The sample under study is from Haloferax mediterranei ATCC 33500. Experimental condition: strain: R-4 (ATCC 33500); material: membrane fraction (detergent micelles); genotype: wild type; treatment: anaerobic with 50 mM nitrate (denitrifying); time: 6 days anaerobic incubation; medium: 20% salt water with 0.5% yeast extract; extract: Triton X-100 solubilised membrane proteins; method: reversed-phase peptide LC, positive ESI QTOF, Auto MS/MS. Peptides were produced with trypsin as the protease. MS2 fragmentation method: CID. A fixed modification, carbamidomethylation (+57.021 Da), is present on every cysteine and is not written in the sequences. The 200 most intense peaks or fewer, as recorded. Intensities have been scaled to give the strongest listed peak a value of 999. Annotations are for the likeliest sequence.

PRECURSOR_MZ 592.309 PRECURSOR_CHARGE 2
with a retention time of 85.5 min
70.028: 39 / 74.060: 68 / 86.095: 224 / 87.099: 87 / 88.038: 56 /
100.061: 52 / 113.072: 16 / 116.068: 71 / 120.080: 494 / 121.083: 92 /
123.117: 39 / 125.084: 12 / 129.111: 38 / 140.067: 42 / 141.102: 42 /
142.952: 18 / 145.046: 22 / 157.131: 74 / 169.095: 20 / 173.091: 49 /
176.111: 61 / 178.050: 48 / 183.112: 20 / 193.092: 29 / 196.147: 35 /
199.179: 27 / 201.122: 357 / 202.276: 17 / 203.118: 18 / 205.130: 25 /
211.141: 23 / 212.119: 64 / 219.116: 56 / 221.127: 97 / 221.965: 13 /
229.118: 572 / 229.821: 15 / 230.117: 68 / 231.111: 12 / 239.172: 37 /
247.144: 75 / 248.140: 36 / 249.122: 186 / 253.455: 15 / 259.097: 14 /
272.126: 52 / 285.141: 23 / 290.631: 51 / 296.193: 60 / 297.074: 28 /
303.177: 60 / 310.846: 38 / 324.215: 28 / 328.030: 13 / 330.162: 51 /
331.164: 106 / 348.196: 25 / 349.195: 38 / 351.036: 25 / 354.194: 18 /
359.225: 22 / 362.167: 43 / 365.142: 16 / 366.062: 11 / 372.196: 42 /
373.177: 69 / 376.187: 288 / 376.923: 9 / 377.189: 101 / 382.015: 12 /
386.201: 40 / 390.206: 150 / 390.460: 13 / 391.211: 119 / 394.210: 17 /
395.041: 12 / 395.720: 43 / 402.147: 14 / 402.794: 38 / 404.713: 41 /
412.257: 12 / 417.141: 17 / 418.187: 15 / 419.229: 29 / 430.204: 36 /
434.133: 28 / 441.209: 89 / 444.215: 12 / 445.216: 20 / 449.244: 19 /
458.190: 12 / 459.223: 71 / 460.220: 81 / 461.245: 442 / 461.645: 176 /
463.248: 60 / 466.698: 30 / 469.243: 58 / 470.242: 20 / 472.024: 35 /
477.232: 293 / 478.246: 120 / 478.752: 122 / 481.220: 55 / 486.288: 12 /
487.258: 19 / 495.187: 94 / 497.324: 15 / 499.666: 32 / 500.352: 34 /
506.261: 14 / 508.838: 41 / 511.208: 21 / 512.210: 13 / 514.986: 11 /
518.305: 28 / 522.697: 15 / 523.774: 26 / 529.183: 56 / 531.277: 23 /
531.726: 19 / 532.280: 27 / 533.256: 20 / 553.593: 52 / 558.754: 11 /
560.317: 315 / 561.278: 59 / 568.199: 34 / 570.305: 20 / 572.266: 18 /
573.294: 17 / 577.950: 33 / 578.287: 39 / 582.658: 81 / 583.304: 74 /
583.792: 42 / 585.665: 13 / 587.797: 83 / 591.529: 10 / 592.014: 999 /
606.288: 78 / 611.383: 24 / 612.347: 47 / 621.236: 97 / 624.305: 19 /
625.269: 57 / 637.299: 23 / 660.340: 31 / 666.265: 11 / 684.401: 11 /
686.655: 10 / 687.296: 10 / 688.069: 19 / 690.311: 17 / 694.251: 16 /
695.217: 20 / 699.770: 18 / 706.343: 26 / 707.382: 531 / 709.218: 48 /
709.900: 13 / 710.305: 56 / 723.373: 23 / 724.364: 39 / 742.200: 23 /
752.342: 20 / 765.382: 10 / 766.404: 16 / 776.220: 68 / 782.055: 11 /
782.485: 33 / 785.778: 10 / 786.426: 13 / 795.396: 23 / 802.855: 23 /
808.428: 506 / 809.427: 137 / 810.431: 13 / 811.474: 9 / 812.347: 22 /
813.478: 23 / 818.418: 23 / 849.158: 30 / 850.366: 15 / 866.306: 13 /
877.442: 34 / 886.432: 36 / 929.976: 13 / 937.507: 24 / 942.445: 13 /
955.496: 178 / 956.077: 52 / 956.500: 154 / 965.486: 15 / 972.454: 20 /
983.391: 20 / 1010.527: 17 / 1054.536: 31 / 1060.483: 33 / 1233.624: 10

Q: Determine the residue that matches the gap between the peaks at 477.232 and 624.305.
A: The match is phenylalanine (F): gap 147.073, residue mass 147.068.

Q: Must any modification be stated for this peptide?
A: No modification to report.

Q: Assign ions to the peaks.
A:
303.177,y3
390.206,y4
461.245,y5
560.317,y6
707.382,y7
354.194,y7 2+
808.428,y8
404.713,y8 2+
955.496,y9
478.246,y9 2+
229.118,b2
376.187,b3
477.232,b4
624.305,b5
723.373,b6
372.196,y4-H2O
373.177,y4-NH3
444.215,y5-NH3
395.720,y8-H2O 2+
469.243,y9-H2O 2+
459.223,b4-H2O
606.288,b5-H2O
88.038,a1
201.122,a2
348.196,a3
583.304,prec-H2O 2+
583.792,prec-NH3 2+
221.127,internal FT-CO
231.111,internal FT-H2O
247.144,internal FV
249.122,internal FT
419.229,internal TFVA
74.060,imm. T
86.095,imm. L/I
120.080,imm. F
121.083,imm. F iso1
377.189,b3 iso1
478.752,y9 2+ iso1
809.427,y8 iso1
810.431,y8 iso2
956.500,y9 iso1

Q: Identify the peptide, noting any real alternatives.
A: DLFTFVASGAR
Confidence in the match: high, 99%